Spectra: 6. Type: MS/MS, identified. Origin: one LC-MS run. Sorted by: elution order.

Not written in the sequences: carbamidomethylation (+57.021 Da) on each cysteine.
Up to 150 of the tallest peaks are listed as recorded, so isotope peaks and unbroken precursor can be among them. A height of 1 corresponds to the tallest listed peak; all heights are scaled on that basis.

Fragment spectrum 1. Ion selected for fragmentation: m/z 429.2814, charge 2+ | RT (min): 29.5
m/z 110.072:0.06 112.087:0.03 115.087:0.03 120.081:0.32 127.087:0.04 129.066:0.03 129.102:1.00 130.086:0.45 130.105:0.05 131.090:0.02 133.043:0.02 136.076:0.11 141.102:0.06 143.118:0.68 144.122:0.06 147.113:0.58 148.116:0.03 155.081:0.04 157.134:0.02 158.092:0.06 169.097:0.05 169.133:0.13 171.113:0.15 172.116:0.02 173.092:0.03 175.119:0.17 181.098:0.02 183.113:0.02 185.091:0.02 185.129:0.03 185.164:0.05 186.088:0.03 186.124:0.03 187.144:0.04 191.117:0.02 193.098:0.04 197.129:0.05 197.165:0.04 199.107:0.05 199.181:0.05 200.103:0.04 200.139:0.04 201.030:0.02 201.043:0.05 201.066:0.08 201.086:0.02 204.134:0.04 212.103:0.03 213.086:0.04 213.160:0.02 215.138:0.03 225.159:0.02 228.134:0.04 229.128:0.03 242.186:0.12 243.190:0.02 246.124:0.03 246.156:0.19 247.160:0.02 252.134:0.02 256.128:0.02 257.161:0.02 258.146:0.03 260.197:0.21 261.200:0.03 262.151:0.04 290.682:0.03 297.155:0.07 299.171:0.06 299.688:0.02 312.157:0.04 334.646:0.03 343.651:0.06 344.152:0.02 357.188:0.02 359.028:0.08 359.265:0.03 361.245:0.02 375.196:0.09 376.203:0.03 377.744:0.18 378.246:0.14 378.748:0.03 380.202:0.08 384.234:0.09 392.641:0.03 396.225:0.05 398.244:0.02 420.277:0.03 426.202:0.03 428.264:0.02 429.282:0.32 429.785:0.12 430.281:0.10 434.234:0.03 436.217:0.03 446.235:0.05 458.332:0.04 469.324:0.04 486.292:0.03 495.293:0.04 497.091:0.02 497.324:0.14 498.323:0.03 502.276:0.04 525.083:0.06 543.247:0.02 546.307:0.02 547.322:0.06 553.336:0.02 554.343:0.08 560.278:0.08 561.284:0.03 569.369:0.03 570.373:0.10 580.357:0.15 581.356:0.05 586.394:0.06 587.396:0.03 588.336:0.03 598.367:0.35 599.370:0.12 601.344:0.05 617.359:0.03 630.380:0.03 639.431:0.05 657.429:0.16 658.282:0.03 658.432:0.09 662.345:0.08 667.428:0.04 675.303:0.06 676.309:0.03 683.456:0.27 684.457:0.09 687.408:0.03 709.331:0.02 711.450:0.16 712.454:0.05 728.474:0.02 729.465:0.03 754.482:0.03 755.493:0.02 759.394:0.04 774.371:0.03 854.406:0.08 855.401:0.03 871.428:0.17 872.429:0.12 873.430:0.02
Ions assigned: 147.113 -> y1 | 260.197 -> y2 | 359.265 -> y3 | 458.332 -> y4 | 586.394 -> y5 | 657.429 -> y6 | 200.139 -> b2 | 129.102 -> y1-H2O | 130.086 -> y1-NH3 | 242.186 -> y2-H2O | 569.369 -> y5-NH3 | 183.113 -> b2-NH3 | 191.117 -> b4-H2O++ | 130.105 -> y1-H2O iso1 | 131.090 -> y1-NH3 iso1 | 148.116 -> y1 iso1 | 243.190 -> y2-H2O iso1 | 261.200 -> y2 iso1 | 570.373 -> y5-NH3 iso1 | 587.396 -> y5 iso1 | 658.432 -> y6 iso1
Putative IDs:
* KAAQVVLK picked at isotope +1 (probable, 90%)
Elemental formula: C39H73N11O10 | Cleavages seen: 6 of 7 | Protein match: Histone acetyltransferase (GEV33_013481, A0A8J6H8F5) | Protein's organism: Tenebrio molitor

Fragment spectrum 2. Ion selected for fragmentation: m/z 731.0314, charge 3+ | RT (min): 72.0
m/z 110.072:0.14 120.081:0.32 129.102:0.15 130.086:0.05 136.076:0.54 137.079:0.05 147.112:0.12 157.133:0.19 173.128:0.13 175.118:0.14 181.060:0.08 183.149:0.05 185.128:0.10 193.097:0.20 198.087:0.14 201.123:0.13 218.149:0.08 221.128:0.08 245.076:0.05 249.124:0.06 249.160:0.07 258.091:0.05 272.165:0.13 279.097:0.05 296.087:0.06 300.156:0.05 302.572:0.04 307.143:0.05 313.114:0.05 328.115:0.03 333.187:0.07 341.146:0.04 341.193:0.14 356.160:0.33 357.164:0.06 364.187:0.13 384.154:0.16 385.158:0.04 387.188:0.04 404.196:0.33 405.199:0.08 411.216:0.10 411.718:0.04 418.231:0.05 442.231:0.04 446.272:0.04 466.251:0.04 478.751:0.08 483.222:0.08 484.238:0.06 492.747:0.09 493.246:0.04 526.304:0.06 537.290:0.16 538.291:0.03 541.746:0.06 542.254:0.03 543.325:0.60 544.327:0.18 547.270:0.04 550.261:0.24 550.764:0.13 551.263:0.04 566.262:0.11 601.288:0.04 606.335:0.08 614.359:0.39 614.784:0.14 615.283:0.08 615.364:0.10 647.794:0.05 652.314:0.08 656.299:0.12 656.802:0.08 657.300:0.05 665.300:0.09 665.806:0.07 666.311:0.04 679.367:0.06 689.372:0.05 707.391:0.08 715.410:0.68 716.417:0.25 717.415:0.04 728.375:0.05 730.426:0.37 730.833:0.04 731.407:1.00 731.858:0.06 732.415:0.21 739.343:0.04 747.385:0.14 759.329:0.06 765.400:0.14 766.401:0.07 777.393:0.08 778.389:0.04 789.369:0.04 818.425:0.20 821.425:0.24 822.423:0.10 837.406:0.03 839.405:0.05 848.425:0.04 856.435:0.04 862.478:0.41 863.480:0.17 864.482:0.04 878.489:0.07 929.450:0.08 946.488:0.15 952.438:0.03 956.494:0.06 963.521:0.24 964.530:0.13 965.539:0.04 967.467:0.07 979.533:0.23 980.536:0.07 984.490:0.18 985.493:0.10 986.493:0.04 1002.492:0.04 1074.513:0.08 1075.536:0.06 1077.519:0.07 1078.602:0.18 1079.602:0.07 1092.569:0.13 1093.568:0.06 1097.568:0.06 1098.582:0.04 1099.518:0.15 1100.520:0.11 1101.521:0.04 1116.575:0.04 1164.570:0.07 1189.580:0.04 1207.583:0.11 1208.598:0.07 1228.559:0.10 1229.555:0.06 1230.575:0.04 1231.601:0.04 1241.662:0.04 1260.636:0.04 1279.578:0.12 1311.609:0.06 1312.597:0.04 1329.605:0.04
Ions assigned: 175.118 -> y1 | 333.187 -> y3 | 446.272 -> y4 | 543.325 -> y5 | 272.165 -> y5++ | 614.359 -> y6 | 715.410 -> y7 | 862.478 -> y8 | 963.521 -> y9 | 1092.569 -> y10 | 1207.583 -> y11 | 341.193 -> b3 | 606.335 -> b6 | 821.425 -> b8 | 411.216 -> b8++ | 984.490 -> b9 | 492.747 -> b9++ | 1099.518 -> b10 | 550.261 -> b10++ | 1228.559 -> b11 | 614.784 -> b11++ | 1329.605 -> b12 | 665.300 -> b12++ | 789.369 -> b14++ | 526.304 -> y5-NH3 | 1075.536 -> y10-NH3 | 1189.580 -> y11-H2O | 689.372 -> b7-H2O | 967.467 -> b9-NH3 | 484.238 -> b9-NH3++ | 541.746 -> b10-NH3++ | 656.299 -> b12-H2O++ | 956.494 -> a9 | 221.128 -> int. TF-CO | 245.076 -> int. DE | 249.124 -> int. TF | 279.097 -> int. YD | 120.081 -> Imm-F | 136.076 -> Imm-Y | 137.079 -> Imm-Y iso1 | 411.718 -> b8++ iso1 | 493.246 -> b9++ iso1 | 544.327 -> y5 iso1 | 550.764 -> b10++ iso1 | 551.263 -> b10++ iso2 | 615.283 -> b11++ iso1 | 615.364 -> y6 iso1 | 656.802 -> b12-H2O++ iso1 | 657.300 -> b12-H2O++ iso2 | 665.806 -> b12++ iso1 | 666.311 -> b12++ iso2 | 716.417 -> y7 iso1 | 717.415 -> y7 iso2 | 822.423 -> b8 iso1 | 863.480 -> y8 iso1 | 864.482 -> y8 iso2 | 964.530 -> y9 iso1 | 965.539 -> y9 iso2 | 985.493 -> b9 iso1 | 986.493 -> b9 iso2 | 1093.568 -> y10 iso1 | 1100.520 -> b10 iso1 | 1101.521 -> b10 iso2 | 1229.555 -> b11 iso1
Putative IDs:
* PSRPPATNYDETFTAPIGTR (confident, 99%)
Elemental formula: C96H147N27O32 | Mass error: +0.8 ppm | Cleavages seen: 13 of 19 | Protein match: Basement membrane-specific heparan sulfate proteoglycan core protein (GEV33_012193, A0A8J6HA11) | Protein's organism: Tenebrio molitor

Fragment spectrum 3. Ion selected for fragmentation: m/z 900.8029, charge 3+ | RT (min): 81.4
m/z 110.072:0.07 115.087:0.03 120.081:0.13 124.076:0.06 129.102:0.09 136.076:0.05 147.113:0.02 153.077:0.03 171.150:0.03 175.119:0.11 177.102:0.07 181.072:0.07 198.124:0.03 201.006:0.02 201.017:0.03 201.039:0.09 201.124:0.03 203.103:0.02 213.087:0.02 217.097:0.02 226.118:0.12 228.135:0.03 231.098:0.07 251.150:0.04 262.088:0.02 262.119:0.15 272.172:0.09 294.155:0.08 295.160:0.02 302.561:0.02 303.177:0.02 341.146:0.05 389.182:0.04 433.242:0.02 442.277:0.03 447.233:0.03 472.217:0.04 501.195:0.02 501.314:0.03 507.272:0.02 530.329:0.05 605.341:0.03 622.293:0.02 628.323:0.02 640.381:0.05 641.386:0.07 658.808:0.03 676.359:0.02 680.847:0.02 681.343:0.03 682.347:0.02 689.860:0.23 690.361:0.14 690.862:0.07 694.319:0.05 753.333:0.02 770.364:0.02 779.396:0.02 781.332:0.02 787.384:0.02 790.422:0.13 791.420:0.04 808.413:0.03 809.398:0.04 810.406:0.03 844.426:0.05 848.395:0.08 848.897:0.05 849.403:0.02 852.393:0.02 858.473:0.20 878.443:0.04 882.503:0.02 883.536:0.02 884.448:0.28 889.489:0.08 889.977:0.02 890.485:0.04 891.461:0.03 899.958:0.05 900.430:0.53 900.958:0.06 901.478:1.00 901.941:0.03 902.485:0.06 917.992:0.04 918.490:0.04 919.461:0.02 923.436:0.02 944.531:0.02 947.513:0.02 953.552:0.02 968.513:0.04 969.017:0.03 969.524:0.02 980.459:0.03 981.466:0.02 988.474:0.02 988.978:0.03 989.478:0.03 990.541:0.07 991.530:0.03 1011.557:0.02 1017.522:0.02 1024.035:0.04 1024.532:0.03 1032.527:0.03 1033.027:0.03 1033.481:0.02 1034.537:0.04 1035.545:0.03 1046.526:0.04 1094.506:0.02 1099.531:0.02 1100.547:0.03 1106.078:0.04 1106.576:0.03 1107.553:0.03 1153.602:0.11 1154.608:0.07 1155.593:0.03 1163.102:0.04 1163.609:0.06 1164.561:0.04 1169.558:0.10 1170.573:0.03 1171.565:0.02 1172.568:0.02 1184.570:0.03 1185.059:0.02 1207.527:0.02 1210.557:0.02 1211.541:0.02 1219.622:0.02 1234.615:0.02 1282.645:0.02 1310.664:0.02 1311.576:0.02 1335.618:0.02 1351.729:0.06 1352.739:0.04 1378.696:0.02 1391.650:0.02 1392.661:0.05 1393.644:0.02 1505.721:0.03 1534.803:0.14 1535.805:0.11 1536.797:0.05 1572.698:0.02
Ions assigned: 175.119 -> y1 | 1011.557 -> y9 | 1351.729 -> y12 | 889.489 -> y16++ | 917.992 -> y17++ | 968.513 -> y18++ | 1106.078 -> y20++ | 1163.102 -> y21++ | 262.119 -> b2 | 988.474 -> b18++ | 1024.035 -> y19-NH3++ | 472.217 -> b4-NH3 | 848.395 -> b7-NH3 | 110.072 -> Imm-H | 120.081 -> Imm-F | 849.403 -> b7-NH3 iso1 | 918.490 -> y17++ iso1 | 969.017 -> y18++ iso1 | 969.524 -> y18++ iso2 | 988.978 -> b18++ iso1 | 989.478 -> b18++ iso2 | 1024.532 -> y19-NH3++ iso1 | 1106.576 -> y20++ iso1 | 1163.609 -> y21++ iso1 | 1352.739 -> y12 iso1
Putative IDs:
* FNINFQTGPNSKPKDDTALHLSVR picked at isotope +1 (probable, 90%)
Elemental formula: C119H187N35O37 | Cleavages seen: 10 of 23 | Protein match: Galectin (GEV33_007001, A0A8J6HJI9) | Protein's organism: Tenebrio molitor

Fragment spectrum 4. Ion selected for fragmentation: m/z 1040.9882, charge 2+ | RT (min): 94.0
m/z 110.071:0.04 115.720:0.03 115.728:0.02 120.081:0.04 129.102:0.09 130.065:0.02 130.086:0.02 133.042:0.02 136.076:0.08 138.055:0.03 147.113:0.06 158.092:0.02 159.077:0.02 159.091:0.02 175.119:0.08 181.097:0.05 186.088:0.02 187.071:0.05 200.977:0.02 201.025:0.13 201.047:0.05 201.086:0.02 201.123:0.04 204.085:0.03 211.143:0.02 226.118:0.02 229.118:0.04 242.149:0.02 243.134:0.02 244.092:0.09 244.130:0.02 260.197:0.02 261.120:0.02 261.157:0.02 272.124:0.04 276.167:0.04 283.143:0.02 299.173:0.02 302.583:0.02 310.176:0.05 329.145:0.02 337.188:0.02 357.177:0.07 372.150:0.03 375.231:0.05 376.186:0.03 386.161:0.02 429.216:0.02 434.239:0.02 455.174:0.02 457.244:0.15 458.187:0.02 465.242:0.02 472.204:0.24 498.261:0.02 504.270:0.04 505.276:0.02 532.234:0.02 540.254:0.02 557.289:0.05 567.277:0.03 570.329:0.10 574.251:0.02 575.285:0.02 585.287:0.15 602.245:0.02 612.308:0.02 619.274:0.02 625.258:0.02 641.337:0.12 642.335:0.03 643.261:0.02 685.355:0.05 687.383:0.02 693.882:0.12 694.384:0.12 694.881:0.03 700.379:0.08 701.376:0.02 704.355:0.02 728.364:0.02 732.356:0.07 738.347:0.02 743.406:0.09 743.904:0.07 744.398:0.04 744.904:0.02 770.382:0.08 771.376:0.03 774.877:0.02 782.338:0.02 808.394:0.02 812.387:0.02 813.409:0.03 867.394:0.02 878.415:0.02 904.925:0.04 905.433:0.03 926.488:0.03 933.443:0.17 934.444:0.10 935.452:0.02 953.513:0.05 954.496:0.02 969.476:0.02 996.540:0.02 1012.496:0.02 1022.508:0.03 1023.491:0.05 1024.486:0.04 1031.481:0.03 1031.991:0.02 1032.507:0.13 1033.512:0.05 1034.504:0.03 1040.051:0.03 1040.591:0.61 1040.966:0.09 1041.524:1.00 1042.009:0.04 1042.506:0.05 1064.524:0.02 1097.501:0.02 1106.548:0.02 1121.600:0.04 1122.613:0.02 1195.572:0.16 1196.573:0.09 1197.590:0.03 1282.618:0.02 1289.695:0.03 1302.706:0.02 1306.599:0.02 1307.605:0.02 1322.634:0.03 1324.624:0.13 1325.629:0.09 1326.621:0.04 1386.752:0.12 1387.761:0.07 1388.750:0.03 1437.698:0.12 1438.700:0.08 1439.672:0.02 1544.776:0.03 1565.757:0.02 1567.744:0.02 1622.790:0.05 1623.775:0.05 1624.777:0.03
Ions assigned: 175.119 -> y1 | 276.167 -> y2 | 375.231 -> y3 | 504.270 -> y4 | 641.337 -> y5 | 770.382 -> y6 | 933.443 -> y7 | 1032.507 -> y8 | 1195.572 -> y9 | 1324.624 -> y10 | 1437.698 -> y11 | 1565.757 -> y12 | 1622.790 -> y13 | 904.925 -> y15++ | 272.124 -> b3 | 329.145 -> b4 | 458.187 -> b5 | 643.261 -> b7 | 158.092 -> y1-NH3 | 1306.599 -> y10-H2O | 774.877 -> y12-NH3++ | 625.258 -> b7-H2O | 738.347 -> b8-H2O | 867.394 -> b9-H2O | 244.130 -> a3 | 1031.481 -> precursor-H2O++ | 244.092 -> int. GEG | 299.173 -> int. GQL | 372.150 -> int. GEGQ | 110.071 -> Imm-H | 136.076 -> Imm-Y | 505.276 -> y4 iso1 | 642.335 -> y5 iso1 | 905.433 -> y15++ iso1 | 934.444 -> y7 iso1 | 935.452 -> y7 iso2 | 1031.991 -> precursor-H2O++ iso1 | 1033.512 -> y8 iso1 | 1196.573 -> y9 iso1 | 1307.605 -> y10-H2O iso1 | 1325.629 -> y10 iso1 | 1326.621 -> y10 iso2 | 1438.700 -> y11 iso1
Putative IDs:
* DGVGEGQLEYVYEHEVTR picked at isotope +1 (confident, 99%)
Elemental formula: C90H134N24O33 | Cleavages seen: 15 of 17

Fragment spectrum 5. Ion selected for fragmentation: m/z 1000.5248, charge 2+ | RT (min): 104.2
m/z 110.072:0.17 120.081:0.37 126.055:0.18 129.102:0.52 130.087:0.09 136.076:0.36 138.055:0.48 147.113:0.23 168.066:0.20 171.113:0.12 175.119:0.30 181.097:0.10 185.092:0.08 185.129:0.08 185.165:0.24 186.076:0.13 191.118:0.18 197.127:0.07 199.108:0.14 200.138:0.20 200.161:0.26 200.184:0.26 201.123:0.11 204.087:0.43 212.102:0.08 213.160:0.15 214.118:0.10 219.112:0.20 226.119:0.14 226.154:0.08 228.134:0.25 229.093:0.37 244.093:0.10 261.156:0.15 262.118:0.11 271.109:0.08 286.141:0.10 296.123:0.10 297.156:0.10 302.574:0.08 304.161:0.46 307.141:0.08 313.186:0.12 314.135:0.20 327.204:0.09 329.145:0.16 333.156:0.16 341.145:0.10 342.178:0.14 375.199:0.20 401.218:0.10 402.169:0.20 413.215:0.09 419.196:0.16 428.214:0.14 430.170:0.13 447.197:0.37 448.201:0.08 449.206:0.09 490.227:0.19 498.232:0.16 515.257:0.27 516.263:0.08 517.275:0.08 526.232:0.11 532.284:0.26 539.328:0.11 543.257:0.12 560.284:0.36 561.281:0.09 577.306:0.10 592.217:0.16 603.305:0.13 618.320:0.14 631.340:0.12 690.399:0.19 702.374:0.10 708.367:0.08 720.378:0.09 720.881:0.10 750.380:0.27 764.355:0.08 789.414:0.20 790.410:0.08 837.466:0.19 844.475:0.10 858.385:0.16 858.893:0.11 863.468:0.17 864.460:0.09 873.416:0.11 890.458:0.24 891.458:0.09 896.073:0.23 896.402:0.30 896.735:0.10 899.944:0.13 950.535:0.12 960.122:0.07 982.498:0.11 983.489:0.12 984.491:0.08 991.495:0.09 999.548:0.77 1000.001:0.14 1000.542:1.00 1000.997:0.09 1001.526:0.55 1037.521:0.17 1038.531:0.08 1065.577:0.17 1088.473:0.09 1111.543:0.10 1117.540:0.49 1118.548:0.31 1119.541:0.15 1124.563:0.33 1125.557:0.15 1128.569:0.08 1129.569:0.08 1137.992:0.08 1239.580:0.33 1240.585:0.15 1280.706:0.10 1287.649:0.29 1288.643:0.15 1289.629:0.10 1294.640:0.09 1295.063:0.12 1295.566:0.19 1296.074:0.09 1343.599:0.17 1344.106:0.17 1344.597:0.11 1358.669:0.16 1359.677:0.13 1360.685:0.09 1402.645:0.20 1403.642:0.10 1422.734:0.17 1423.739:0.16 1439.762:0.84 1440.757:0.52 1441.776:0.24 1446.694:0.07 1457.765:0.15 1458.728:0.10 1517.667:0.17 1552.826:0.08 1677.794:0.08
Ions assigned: 147.113 -> y1 | 261.156 -> y2 | 375.199 -> y3 | 490.227 -> y4 | 603.305 -> y5 | 750.380 -> y6 | 863.468 -> y7 | 1128.569 -> y9 | 1439.762 -> y12 | 720.378 -> y12++ | 1552.826 -> y13 | 219.112 -> b2 | 333.156 -> b3 | 447.197 -> b4 | 560.284 -> b5 | 129.102 -> y1-H2O | 130.087 -> y1-NH3 | 983.489 -> y8-NH3 | 1111.543 -> y9-NH3 | 1422.734 -> y12-NH3 | 430.170 -> b4-NH3 | 543.257 -> b5-NH3 | 982.498 -> b9-NH3 | 191.118 -> a2 | 532.284 -> a5 | 991.495 -> precursor-NH3++ | 342.178 -> int. NNL | 577.306 -> int. PTLQH | 110.072 -> Imm-H | 120.081 -> Imm-F | 448.201 -> b4 iso1 | 720.881 -> y12++ iso1 | 984.491 -> y8-NH3 iso1 | 1129.569 -> y9 iso1 | 1423.739 -> y12-NH3 iso1 | 1440.757 -> y12 iso1
Putative IDs:
* AFNNLPTLQHLFIDNNK picked at isotope +1 (confident, 99%)
Elemental formula: C91H139N25O26 | Cleavages seen: 12 of 16

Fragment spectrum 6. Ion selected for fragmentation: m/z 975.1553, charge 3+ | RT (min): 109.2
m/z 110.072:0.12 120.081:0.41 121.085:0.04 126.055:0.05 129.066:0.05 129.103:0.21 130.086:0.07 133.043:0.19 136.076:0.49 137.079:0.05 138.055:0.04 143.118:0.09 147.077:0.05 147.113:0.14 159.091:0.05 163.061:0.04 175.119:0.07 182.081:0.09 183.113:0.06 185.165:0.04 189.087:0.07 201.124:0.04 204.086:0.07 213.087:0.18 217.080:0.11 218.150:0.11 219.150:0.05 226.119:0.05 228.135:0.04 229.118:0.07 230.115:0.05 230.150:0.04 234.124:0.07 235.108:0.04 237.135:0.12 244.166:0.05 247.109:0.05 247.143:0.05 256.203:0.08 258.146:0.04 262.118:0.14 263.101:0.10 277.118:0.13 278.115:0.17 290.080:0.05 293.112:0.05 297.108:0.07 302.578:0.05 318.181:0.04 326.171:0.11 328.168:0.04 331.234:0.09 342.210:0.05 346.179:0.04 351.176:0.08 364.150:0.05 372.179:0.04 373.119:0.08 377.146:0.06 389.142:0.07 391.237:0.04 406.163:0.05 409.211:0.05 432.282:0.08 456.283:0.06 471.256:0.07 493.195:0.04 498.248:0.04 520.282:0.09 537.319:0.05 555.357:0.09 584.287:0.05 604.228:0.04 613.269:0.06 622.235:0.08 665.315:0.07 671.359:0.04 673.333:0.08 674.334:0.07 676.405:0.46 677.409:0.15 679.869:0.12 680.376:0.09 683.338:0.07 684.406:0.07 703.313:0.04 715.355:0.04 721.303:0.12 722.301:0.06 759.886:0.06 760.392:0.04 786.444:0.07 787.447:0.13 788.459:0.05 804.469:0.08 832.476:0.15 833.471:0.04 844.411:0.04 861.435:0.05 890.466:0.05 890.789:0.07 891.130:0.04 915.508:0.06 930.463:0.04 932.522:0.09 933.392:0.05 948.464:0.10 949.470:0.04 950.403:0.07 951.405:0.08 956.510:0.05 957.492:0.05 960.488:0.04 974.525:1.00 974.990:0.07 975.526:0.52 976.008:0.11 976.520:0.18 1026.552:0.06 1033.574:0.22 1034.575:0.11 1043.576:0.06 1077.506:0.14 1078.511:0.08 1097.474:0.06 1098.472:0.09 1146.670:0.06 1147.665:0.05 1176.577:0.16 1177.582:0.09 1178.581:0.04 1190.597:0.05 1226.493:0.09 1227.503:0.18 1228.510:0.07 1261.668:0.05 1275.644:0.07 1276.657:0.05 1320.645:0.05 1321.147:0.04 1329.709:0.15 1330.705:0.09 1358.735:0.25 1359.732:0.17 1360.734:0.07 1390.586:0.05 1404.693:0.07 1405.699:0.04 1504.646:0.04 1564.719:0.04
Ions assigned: 147.113 -> y1 | 218.150 -> y2 | 331.234 -> y3 | 432.282 -> y4 | 676.405 -> y6 | 804.469 -> y7 | 932.522 -> y8 | 1033.574 -> y9 | 1261.668 -> y11 | 1358.735 -> y12 | 679.869 -> y12++ | 759.886 -> y13++ | 217.080 -> b2 | 364.150 -> b3 | 493.195 -> b4 | 622.235 -> b5 | 721.303 -> b6 | 948.464 -> b8 | 1077.506 -> b9 | 1176.577 -> b10 | 1275.644 -> b11 | 1404.693 -> b12 | 1564.719 -> b13 | 129.103 -> y1-H2O | 130.086 -> y1-NH3 | 201.124 -> y2-NH3 | 786.444 -> y7-H2O | 671.359 -> y12-NH3++ | 604.228 -> b5-H2O | 930.463 -> b8-H2O | 189.087 -> a2 | 326.171 -> int. PDL | 328.168 -> int. PFT-H2O | 346.179 -> int. PFT | 373.119 -> int. CPD | 406.163 -> int. EFE | 456.283 -> int. EVKV | 471.256 -> int. LTQQ | 683.338 -> int. PDLTQQ | 120.081 -> Imm-F | 133.043 -> Imm-C(cam) | 121.085 -> Imm-F iso1 | 677.409 -> y6 iso1 | 680.376 -> y12++ iso1 | 722.301 -> b6 iso1 | 760.392 -> y13++ iso1 | 787.447 -> y7-H2O iso1 | 949.470 -> b8 iso1 | 1034.575 -> y9 iso1 | 1078.511 -> b9 iso1 | 1177.582 -> b10 iso1 | 1178.581 -> b10 iso2 | 1276.657 -> b11 iso1 | 1359.732 -> y12 iso1 | 1360.734 -> y12 iso2 | 1405.699 -> b12 iso1
Putative IDs:
* SEFEEVKVEVVECPDLTQQPFTLAK picked at isotope +1 (confident, 99%)
Elemental formula: C130H204N30O44S | Cleavages seen: 20 of 24 | Protein match: Protein Skeletor (GEV33_009495, A0A8J6HFP8) | Protein's organism: Tenebrio molitor

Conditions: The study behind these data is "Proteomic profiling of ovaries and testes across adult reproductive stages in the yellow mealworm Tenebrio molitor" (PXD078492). Sampled organism(s): Tenebrio molitor. Recorded for this sample: material: ovary; time: 1 days post-eclosion. The proteins were cleaved with trypsin. Setup: Q Exactive HF, HCD.